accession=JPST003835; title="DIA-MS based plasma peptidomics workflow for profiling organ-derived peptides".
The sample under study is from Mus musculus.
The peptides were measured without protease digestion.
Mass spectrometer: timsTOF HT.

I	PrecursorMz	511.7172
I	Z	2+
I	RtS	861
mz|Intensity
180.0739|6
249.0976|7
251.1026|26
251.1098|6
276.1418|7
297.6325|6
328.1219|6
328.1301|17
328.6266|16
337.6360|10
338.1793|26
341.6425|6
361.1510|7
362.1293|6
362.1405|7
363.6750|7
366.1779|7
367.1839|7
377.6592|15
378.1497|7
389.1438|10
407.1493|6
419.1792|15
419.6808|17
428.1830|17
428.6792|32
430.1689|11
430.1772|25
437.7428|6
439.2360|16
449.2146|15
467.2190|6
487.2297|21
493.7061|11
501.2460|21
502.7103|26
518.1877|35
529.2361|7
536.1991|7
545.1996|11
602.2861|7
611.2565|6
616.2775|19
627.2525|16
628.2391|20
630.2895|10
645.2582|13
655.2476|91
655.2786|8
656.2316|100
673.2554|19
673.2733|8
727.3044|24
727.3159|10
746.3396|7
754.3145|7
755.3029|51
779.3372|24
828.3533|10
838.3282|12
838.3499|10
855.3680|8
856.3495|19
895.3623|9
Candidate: QDYEHVTM
Confidence: secure
Formula: C43H63N11O16S; Calculated monoisotopic mass: 1021.4175 Da; Error: +2.3 ppm; Bond coverage: 5 of 7; Residues the ladder does not order: Q1-D2, T7-M8
Ion assignments: 251.1026 (y2), 328.1301 (b5-H2O++), 338.1793 (internal-HVT), 366.1779 (internal-EHV), 377.6592 (b6-H2O++), 378.1497 (b6-NH3++), 389.1438 (b3-H2O), 407.1493 (b3), 428.1830 (b7-H2O++), 428.6792 (b7-NH3++), 430.1689 (internal-YEH), 487.2297 (y4), 502.7103 (p-H2O++), 518.1877 (b4-H2O), 529.2361 (internal-YEHV), 536.1991 (b4), 545.1996 (internal-DYEH), 616.2775 (y5), 645.2582 (a5), 655.2476 (b5-H2O), 656.2316 (b5-NH3), 673.2554 (b5), 754.3145 (b6-H2O), 755.3029 (b6-NH3), 779.3372 (y6), 855.3680 (b7-H2O), 856.3495 (b7-NH3)